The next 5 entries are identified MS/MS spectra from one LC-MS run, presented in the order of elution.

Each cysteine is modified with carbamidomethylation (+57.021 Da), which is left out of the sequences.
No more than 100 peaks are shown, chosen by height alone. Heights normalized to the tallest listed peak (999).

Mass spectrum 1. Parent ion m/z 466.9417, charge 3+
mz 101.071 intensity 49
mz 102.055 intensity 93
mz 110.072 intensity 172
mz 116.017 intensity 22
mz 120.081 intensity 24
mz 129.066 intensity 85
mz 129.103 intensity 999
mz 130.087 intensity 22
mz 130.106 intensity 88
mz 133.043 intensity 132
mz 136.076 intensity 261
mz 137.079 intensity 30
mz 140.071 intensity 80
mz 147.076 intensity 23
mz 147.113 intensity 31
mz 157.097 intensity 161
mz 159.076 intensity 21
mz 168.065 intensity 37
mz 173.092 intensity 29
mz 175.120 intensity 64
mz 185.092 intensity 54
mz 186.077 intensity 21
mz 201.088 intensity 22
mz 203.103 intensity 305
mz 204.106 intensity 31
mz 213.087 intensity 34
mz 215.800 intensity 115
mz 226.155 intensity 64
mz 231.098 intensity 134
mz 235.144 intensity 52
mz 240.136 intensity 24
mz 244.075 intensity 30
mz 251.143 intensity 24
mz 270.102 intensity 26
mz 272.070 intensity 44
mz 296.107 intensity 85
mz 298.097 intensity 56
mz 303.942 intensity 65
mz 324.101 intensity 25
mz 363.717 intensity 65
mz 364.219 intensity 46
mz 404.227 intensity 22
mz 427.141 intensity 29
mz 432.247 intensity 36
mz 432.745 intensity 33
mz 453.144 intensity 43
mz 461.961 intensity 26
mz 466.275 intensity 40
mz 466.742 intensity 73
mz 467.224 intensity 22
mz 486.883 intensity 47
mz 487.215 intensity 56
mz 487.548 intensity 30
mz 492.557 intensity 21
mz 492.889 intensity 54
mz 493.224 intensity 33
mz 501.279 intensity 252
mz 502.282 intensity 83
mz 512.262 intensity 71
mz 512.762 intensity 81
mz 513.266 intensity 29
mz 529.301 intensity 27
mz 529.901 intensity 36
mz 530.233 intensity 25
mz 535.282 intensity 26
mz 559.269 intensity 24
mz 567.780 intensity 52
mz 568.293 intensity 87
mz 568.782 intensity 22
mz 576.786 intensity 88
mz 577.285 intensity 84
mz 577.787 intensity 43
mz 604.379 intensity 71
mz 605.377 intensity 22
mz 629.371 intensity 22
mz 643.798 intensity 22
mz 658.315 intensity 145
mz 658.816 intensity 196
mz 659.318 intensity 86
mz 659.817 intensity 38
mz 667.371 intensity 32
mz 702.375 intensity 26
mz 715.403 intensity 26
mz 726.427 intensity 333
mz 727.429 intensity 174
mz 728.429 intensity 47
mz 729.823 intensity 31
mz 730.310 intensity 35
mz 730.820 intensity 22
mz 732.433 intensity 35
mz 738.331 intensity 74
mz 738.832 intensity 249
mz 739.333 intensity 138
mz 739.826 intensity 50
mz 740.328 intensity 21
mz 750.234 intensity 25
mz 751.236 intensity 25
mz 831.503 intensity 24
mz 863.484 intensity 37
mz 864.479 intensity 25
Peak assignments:
mz,ion
101.071,imm(Q)
102.055,imm(E)
129.103,y1-18
130.087,y1-17
130.106,y1-18 13C
147.113,y1
529.301,y9(2+)
604.379,y5
605.377,y5 13C
667.371,b6
715.403,y6-17
732.433,y6
831.503,y7
Top candidate: KVNPEVQSTLRK
Confidence: 0.90
Other possibilities: none in contention
Another precursor seems to contribute: GVTECYECHPKPTQR, charge 4, m/z 466.21; its peaks: b2 157.097, y1 175.120, y3 404.227, y4 501.279, y5 629.371, y6 726.427, y7 863.484

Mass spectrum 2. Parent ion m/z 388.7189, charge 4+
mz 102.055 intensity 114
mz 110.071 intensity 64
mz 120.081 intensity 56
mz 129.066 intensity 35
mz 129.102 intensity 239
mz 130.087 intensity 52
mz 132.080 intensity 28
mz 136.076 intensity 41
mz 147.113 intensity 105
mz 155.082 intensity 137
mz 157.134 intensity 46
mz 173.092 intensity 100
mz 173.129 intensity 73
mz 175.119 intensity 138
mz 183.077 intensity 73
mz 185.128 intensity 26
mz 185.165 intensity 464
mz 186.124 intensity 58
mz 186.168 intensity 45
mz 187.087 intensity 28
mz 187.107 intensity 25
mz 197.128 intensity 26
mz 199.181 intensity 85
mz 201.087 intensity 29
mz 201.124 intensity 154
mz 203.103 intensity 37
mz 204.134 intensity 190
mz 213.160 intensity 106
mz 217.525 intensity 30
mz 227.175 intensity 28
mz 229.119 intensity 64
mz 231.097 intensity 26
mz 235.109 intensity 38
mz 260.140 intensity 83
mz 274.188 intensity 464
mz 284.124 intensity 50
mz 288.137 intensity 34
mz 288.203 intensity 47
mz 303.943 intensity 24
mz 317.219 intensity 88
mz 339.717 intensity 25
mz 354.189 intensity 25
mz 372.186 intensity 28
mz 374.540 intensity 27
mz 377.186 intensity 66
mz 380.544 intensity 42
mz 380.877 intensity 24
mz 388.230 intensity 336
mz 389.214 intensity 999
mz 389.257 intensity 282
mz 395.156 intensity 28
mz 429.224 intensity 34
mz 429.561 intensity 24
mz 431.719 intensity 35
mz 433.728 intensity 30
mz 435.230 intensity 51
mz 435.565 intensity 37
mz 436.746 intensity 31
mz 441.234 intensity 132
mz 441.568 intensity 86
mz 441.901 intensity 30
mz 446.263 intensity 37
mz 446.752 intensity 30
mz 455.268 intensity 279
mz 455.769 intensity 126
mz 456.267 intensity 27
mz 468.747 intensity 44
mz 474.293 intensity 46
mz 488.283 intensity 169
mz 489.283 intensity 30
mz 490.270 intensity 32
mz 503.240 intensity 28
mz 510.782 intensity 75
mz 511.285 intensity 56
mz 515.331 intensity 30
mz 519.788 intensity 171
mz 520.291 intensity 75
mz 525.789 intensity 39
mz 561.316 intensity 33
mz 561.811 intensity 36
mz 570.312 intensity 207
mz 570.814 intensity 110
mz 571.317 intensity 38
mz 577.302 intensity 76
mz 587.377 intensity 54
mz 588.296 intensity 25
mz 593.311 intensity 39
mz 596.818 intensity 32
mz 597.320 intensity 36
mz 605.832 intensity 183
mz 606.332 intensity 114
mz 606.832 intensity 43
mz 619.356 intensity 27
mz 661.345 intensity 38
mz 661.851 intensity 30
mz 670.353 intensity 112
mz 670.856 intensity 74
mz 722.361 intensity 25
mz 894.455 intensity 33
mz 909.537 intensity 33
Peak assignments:
mz,ion
102.055,imm(E)
110.071,imm(H)
129.102,y1-18
130.087,y1-17
147.113,y1
185.165,a2
186.124,y2-18
186.168,a2 13C
187.107,y2-17
204.134,y2
213.160,b2
317.219,y3
380.544,y10(3+)
380.877,y10(3+) 13C
446.263,y4
446.752,y8-17(2+)
455.268,y8(2+)
455.769,y8(2+) 13C
456.267,y8(2+) 13C2
510.782,y9-18(2+)
511.285,y9-18(2+) 13C
519.788,y9(2+)
520.291,y9(2+) 13C
570.312,y10(2+)
570.814,y10(2+) 13C
571.317,y10(2+) 13C2
597.320,y11-17(2+)
605.832,y11(2+)
606.332,y11(2+) 13C
606.832,y11(2+) 13C2
661.345,y12-18(2+)
661.851,y12-18(2+) 13C
670.353,y12(2+)
670.856,y12(2+) 13C
Top candidate: LVEATEGLRHEIGK
Confidence: 0.99
Other possibilities: none in contention

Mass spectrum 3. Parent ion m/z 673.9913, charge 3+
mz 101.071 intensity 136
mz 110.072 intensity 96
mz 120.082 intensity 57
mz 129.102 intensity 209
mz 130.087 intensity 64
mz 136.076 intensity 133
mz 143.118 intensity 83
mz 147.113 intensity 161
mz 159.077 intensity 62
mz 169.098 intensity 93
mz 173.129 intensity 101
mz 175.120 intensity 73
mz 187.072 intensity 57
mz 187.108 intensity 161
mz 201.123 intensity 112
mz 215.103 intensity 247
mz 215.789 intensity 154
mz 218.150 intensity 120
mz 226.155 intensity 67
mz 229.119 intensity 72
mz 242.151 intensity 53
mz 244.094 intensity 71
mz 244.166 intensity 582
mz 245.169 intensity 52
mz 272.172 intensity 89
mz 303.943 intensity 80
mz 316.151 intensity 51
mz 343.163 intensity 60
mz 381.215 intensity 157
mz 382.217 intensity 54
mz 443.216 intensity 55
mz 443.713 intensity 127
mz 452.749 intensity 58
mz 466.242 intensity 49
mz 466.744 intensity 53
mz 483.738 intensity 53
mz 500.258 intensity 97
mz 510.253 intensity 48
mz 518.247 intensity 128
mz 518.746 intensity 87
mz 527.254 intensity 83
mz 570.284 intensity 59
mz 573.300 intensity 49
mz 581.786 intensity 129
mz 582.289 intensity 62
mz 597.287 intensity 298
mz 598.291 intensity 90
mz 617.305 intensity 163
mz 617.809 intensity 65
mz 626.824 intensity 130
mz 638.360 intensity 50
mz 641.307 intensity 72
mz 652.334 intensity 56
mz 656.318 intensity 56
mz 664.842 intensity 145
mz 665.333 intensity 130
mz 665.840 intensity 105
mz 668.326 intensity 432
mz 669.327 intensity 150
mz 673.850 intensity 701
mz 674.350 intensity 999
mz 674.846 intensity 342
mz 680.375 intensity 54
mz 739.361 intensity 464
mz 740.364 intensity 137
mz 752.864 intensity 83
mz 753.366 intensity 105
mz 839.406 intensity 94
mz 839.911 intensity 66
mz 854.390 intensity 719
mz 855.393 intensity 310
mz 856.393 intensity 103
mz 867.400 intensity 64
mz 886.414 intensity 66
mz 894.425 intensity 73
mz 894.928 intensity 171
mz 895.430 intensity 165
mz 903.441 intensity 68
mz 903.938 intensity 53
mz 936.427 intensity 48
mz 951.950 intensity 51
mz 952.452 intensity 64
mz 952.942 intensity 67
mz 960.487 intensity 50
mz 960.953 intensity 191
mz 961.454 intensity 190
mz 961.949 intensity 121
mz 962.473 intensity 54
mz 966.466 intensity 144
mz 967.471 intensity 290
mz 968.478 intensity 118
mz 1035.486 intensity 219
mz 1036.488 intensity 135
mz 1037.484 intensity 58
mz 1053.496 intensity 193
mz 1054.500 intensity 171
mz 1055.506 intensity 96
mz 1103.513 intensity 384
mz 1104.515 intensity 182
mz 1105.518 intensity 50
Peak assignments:
mz,ion
101.071,imm(Q)
110.072,imm(H)
129.102,y1-18
130.087,y1-17
136.076,imm(Y)
147.113,y1
159.077,int AS
187.072,int DA
187.108,a2
201.123,y2-17
215.103,b2
218.150,y2
229.119,int LD
244.094,int DQ
316.151,int SLD
343.163,b3
381.215,y3
382.217,y3 13C
466.242,int QSLH
483.738,b9(2+)
510.253,y4
518.247,b10-18(2+)
518.746,b10-18(2+) 13C
527.254,b10(2+)
597.287,y5
598.291,y5 13C
641.307,b12(2+)
668.326,y6
669.327,y6 13C
739.361,y7
740.364,y7 13C
839.406,y16(2+)
839.911,y16(2+) 13C
854.390,y8
855.393,y8 13C
856.393,y8 13C2
894.425,y17-18(2+)
894.928,y17-17(2+)
895.430,y17-17(2+) 13C
903.441,y17(2+)
903.938,y17(2+) 13C
951.950,y18-18(2+)
952.452,y18-18(2+) 13C
960.953,y18(2+)
961.454,y18(2+) 13C
961.949,y18(2+) 13C2
966.466,b9
967.471,y9
968.478,y9 13C
1035.486,b10-18
1036.488,b10-18 13C
1037.484,b10-18 13C2
1053.496,b10
1054.500,b10 13C
1055.506,b10 13C2
Top candidate: VDQSLHTNASLDAASEYAK
Confidence: 0.99
Other possibilities: none in contention

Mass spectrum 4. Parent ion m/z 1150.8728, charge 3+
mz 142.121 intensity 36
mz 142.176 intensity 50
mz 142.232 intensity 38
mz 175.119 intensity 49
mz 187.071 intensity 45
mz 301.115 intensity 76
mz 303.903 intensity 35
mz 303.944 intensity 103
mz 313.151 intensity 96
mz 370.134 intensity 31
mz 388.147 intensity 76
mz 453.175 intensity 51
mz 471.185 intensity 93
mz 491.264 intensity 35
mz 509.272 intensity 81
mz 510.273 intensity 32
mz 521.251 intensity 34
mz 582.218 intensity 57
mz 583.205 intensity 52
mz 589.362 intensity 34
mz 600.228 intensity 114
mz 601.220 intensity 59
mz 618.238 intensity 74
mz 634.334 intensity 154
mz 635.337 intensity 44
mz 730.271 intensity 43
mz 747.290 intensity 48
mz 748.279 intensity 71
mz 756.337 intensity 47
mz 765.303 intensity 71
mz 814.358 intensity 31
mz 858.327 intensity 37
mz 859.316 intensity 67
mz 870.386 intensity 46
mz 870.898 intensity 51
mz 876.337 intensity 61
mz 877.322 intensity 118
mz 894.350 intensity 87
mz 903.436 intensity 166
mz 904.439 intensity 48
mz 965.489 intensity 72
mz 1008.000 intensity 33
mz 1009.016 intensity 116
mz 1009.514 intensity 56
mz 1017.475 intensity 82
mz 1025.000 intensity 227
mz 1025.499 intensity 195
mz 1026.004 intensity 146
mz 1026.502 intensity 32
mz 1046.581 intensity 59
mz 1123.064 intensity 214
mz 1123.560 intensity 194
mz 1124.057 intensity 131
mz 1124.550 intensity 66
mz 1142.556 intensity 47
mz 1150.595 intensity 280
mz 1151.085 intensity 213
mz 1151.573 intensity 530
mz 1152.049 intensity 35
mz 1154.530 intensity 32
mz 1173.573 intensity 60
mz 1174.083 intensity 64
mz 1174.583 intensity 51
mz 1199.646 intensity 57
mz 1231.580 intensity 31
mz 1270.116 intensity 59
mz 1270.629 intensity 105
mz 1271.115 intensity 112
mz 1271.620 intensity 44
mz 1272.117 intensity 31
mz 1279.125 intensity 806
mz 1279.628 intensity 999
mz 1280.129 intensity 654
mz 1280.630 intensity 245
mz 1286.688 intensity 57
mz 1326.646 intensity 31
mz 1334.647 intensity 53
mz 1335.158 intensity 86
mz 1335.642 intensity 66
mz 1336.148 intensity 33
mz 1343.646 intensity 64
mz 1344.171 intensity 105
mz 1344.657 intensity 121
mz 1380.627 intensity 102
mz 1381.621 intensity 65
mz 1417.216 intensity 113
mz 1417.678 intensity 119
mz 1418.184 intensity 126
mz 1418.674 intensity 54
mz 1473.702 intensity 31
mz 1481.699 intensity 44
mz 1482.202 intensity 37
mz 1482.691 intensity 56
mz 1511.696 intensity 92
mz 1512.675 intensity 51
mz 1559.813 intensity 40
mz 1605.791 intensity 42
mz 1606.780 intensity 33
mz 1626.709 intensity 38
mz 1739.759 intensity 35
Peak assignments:
mz,ion
175.119,y1
187.071,b2
301.115,b3
313.151,int PNT
370.134,b4-18
388.147,b4
471.185,b5-18
509.272,int PNTPV
510.273,int PNTPV 13C
521.251,y5
600.228,b6-18
601.220,b6-17
618.238,b6
634.334,y6
635.337,y6 13C
747.290,b7-18
748.279,b7-17
756.337,y14(2+)
765.303,b7
870.386,y16(2+)
876.337,b8-18
877.322,b8-17
894.350,b8
903.436,y9
904.439,y9 13C
1017.475,y10
1025.000,y19(2+)
1025.499,y19(2+) 13C
1026.004,y19(2+) 13C2
1026.502,y19(2+) 13C3
1123.064,y21(2+)
1123.560,y21(2+) 13C
1124.057,y21(2+) 13C2
1124.550,y21(2+) 13C3
1154.530,y11
1173.573,y22(2+)
1174.083,y22(2+) 13C
1174.583,y22(2+) 13C2
1270.116,y24-18(2+)
1270.629,y24-17(2+)
1279.125,y24(2+)
1279.628,y24(2+) 13C
1280.129,y24(2+) 13C2
1280.630,y24(2+) 13C3
1334.647,y25-18(2+)
1335.158,y25-18(2+) 13C
1343.646,y25(2+)
1380.627,y13
1381.621,y13 13C
1481.699,y27(2+)
1482.202,y27(2+) 13C
1482.691,y27(2+) 13C2
1511.696,y14
1626.709,y15
1739.759,y16
Top candidate: DANSTEFEPNTPVPLVIDMPEHNPGDLGGTMR
Confidence: 0.99
Other possibilities: none in contention

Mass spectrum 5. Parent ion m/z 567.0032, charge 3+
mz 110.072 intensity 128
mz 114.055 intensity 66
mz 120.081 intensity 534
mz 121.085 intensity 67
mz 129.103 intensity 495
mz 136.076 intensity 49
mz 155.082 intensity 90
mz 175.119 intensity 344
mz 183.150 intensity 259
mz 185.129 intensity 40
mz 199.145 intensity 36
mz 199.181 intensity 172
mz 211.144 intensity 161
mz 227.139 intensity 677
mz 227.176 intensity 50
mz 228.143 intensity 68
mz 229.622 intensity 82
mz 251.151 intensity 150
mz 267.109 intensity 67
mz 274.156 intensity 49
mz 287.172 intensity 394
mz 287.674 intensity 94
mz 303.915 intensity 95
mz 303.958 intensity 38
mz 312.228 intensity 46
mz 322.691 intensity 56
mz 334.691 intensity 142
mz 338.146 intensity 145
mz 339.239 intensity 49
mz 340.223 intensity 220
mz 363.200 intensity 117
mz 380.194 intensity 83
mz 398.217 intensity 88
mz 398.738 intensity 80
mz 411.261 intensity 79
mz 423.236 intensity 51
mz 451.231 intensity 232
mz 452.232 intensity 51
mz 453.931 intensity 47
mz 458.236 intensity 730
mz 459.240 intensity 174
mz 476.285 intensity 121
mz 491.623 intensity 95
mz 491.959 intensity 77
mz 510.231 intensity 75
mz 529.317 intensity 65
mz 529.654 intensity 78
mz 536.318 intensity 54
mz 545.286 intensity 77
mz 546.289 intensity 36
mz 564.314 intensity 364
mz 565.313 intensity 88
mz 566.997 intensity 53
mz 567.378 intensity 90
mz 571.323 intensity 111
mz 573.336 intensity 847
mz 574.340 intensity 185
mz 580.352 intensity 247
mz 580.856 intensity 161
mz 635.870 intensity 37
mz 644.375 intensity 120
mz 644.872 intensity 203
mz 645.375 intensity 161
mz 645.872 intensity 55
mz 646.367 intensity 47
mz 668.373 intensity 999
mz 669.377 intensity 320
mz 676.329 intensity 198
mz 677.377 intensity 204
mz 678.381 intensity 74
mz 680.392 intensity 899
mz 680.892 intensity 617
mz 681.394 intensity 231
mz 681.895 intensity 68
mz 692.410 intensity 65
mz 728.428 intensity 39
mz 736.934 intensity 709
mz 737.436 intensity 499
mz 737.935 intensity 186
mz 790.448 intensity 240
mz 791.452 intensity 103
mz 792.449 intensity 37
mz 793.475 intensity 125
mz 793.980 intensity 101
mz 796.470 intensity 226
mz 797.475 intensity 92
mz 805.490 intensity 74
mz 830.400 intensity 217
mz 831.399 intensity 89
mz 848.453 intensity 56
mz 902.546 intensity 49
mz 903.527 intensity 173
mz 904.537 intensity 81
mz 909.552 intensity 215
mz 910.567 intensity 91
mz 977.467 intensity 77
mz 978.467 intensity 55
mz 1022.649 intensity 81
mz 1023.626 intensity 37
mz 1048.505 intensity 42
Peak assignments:
mz,ion
110.072,imm(H)
114.055,b1
175.119,y1
183.150,int PL-28
185.129,int LA
199.145,a2
199.181,int LL-28
211.144,int PL
227.139,b2
227.176,int LL
228.143,b2 13C
229.622,y4(2+)
251.151,int HL
267.109,int EH
312.228,a3
334.691,y6(2+)
338.146,int AEH
339.239,int LKP
340.223,b3
380.194,int EHL
398.738,y7(2+)
411.261,b4
451.231,int LAEH
452.232,int LAEH 13C
453.931,y12(3+)
458.236,y4
459.240,y4 13C
491.623,y13(3+)
491.959,y13(3+) 13C
529.317,y14(3+)
529.654,y14(3+) 13C
571.323,y5
580.352,y10(2+)
580.856,y10(2+) 13C
635.870,y11-18(2+)
644.872,y11(2+)
645.375,y11(2+) 13C
645.872,y11(2+) 13C2
668.373,y6
669.377,y6 13C
680.392,y12(2+)
680.892,y12(2+) 13C
681.394,y12(2+) 13C2
681.895,y12(2+) 13C3
728.428,y13-17(2+)
736.934,y13(2+)
737.436,y13(2+) 13C
737.935,y13(2+) 13C2
790.448,b7
791.452,b7 13C
792.449,b7 13C2
793.475,y14(2+)
793.980,y14(2+) 13C
796.470,y7
797.475,y7 13C
903.527,b8
904.537,b8 13C
909.552,y8
Top candidate: [Acetyl]-ALLAEHLLKPLPADR
Confidence: 0.99
Other possibilities: none in contention

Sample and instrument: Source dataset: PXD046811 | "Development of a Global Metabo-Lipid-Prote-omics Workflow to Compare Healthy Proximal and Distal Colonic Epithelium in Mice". organism=Mus musculus. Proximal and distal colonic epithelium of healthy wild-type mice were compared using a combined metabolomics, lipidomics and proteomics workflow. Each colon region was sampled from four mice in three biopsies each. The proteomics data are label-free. Conditions of this sample: genotype: wild type; health: healthy. Digestion protease: trypsin. The spectra come from Q Exactive HF-X, and fragmentation was by HCD.